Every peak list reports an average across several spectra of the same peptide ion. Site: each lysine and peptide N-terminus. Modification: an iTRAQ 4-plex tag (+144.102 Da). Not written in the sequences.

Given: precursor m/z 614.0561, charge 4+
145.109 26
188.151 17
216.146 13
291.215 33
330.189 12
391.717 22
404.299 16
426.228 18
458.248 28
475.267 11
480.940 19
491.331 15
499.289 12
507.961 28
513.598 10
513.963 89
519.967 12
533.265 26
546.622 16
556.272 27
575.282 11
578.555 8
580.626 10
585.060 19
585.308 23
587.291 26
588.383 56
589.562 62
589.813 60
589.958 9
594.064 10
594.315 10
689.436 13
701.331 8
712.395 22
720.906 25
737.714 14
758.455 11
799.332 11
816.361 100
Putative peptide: ANQEGGDVPGTRRDS[Phospho]TPSLK
Assignment confidence: low, 60%
Also possible: ANQEGGDVPGTRRDST[Phospho]PSLK - very low, 30%; ANQEGGDVPGT[Phospho]RRDSTPSLK - very low, 10%
Protein's organism: Mus musculus
Peak identities, assuming the first: [(145.109, "intact tag"), (188.151, "a1"), (216.146, "b1"), (291.215, "y1"), (330.189, "b2"), (404.299, "y2"), (458.248, "b3"), (491.331, "y3"), (513.598, "y12 3+"), (533.265, "b14 3+"), (546.622, "y13 3+"), (587.291, "b4"), (588.383, "y4"), (589.562, "prec-H3PO4 4+"), (589.813, "prec-H3PO4 4+ iso1"), (689.436, "y5"), (701.331, "b6"), (720.906, "y12-H3PO4 2+"), (758.455, "y6-H3PO4"), (799.332, "b7-NH3"), (816.361, "b7")]

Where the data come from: The biological source of the sample is Mus musculus. The fragmentation method was HCD.